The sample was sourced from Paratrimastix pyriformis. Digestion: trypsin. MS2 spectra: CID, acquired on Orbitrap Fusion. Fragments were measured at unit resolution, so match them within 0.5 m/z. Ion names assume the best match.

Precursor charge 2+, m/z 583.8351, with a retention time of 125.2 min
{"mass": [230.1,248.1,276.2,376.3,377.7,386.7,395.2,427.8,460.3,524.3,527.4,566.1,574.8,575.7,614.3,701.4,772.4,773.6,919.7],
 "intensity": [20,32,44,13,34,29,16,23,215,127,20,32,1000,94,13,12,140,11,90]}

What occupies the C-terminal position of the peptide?
Threonine, i.e. T.

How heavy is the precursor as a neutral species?
It comes to 1165.656 Da, via (m/z − 1.00728) × 2.

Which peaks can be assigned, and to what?
248.1 y2 | 395.2 y3 | 527.4 b3 | 614.3 b4 | 701.4 b5 | 772.4 b6 | 919.7 b7 | 230.1 y2-H2O | 574.8 precursor-H2O 2+

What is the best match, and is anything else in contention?
(+229.16)-IALSSAFQT
Estimated confidence: 99%
Next best: nothing close